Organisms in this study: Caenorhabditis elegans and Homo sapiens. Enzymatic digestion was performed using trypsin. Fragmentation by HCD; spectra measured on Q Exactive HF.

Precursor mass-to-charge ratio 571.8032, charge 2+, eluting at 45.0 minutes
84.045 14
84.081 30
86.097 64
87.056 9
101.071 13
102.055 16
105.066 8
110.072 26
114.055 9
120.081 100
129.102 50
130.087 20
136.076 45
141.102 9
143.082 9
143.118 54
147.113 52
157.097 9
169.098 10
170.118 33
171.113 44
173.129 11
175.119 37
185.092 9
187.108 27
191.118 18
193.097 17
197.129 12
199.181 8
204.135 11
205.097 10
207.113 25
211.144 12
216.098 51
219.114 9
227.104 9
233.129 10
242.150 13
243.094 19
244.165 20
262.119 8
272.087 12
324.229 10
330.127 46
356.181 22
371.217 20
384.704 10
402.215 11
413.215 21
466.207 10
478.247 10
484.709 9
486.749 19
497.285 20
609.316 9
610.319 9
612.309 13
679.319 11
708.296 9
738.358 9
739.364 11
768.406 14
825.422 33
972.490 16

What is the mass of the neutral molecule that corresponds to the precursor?
Take the m/z, subtract 1.00728, multiply what remains by 2, and you get 1141.592 Da.

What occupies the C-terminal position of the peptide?
Lysine, K.

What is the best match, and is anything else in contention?
VAFGGVDHNVK, probability 99%

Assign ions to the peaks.
m/z 84.08: imm K-NH3
m/z 87.06: imm N
m/z 110.07: imm H
m/z 120.08: imm F
m/z 129.10: y_1-H2O
m/z 130.09: y_1-NH3
m/z 143.12: a_2
m/z 147.11: y_1
m/z 171.11: b_2
m/z 262.12: FGG internal
m/z 384.70: y_7^2
m/z 413.22: y_8^2
m/z 466.21: VDHN internal
m/z 486.75: y_9^2
m/z 497.29: y_4
m/z 612.31: y_5
m/z 768.41: y_7
m/z 825.42: y_8
m/z 972.49: y_9